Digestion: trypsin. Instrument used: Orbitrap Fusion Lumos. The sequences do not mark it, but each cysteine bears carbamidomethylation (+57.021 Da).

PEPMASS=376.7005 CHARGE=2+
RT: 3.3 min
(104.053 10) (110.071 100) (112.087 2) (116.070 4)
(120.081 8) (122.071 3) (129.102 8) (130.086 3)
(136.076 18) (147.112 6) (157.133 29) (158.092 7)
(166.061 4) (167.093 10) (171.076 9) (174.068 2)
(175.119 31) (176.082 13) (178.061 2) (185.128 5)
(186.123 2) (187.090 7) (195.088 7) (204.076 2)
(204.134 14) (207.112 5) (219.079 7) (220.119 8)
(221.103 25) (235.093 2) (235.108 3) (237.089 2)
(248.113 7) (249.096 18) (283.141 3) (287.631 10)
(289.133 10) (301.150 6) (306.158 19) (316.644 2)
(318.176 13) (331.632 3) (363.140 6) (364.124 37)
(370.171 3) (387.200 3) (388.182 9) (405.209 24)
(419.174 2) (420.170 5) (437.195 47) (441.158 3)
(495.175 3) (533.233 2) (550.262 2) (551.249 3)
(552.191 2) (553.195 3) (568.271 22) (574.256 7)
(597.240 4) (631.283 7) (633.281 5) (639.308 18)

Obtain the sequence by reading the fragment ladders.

The precursor has m/z 376.7005 and charge 2+, which gives a neutral mass of 751.386 Da.

y-ion ladder, read starting at the C-terminus, from H2O plus a proton (19.018):
y1 147.112: +128.094 = K
y2 204.134: +57.022 = G
y3 318.176: +114.042 = N
y4 405.209: +87.033 = S
y5 568.271: +163.062 = Y
y6 639.308: +71.037 = A
MH+ exceeds the last y ion by 113.09, corresponding to L/I

Matched peptide: LAYSNGK. Calculated mass: 751.386 Da. Note that the steps do not separate L from I.

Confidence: confident, 99%
Peak assignments:
m/z 129.102: y1-H2O+
m/z 130.086: y1-NH3+
m/z 136.076: immonium Y
m/z 147.112: y1+
m/z 157.133: a2+
m/z 185.128: b2+
m/z 186.123: y2-H2O+
m/z 204.134: y2+
m/z 301.150: y3-NH3+
m/z 318.176: y3+
m/z 387.200: y4-H2O+
m/z 388.182: y4-NH3+
m/z 405.209: y4+
m/z 550.262: y5-H2O+
m/z 551.249: y5-NH3+
m/z 568.271: y5+
m/z 639.308: y6+